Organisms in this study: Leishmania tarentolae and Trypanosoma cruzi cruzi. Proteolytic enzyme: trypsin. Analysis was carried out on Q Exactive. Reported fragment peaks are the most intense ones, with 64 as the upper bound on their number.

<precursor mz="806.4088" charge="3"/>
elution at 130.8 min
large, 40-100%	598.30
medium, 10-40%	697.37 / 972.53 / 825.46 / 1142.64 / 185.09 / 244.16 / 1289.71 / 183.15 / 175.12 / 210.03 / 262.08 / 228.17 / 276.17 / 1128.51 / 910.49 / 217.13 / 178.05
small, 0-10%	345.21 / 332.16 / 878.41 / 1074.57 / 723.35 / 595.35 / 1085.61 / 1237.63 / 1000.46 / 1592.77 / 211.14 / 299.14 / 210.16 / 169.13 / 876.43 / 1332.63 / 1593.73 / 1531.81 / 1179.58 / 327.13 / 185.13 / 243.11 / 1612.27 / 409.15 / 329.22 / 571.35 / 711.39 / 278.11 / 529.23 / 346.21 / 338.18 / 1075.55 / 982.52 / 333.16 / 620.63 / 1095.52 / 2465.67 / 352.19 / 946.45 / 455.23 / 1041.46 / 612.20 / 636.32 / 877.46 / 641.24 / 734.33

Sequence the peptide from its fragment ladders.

Precursor record: m/z 806.4088 | charge 3+ | neutral mass 2416.205 Da.

y series | from C-terminus | start H2O + H+ (19.018):
y1 175.12: +156.10 = R
y2 338.18: +163.06 = Y
y4 598.30: +260.12 = a gap that could be L/I + M(+15.99), or P + Y
y5 697.37: +99.07 = V
y6 825.46: +128.09 = K
y7 972.53: +147.07 = F
y8 1085.61: +113.08 = L/I
y9 1142.64: +57.03 = G
y10 1289.71: +147.07 = F
y12 1531.81: +242.10 = a gap that could be N + Q
Taking the last y ion from MH+ leaves 885.40 = a gap (residues unknown)

b series (read from the N-terminus; start 1.007, a proton):
b2 228.17: +227.16 = a gap that could be K + V
b3 329.22: +101.05 = T
b5 636.32: +307.10 = a gap that could be C(+57.02) + F
b6 723.35: +87.03 = S
b8 1000.46: +277.11 = a gap that could be N + Y
b9 1128.51: +128.05 = Q
b ion 1592.77: +464.26 = a gap (residues unknown)

Across the two ladders, b 723.35 to the complement of y 1531.81: 163.06 = Y
Across the two ladders, b 1000.46 to the complement of y 1531.81: 114.05 = N

These singly charged ions give only part of the sequence: [227.16 Da]T[307.10 Da]SYNQFGLFKV[260.12 Da]YR. L stands for leucine or isoleucine, which have the same mass.

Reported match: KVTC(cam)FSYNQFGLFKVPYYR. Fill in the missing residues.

227.16 Da is KV, whose residues add up to 227.163.
307.10 Da is C(cam)F, whose residues add up to 307.099.
260.12 Da is PY, whose residues add up to 260.116.
The whole peptide comes to 2416.204 Da, against 2416.205 measured.

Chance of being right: 99%
Assignments:
y1: 175.12
b2-H2O: 210.16
b2-NH3: 211.14
b2: 228.17
internal-NQ: 243.11
internal-TC(cam): 262.08
internal-FK: 276.17
internal-YN: 278.11
b3: 329.22
internal-QFG: 333.16
y2: 338.18
internal-TC(cam)F: 409.15
y4: 598.30
b5: 636.32
y5: 697.37
b6: 723.35
y6: 825.46
y7: 972.53
b8: 1000.46
y8: 1085.61
y17++: 1095.52
b9: 1128.51
y9: 1142.64
y10: 1289.71
b11: 1332.63
y12: 1531.81
b13: 1592.77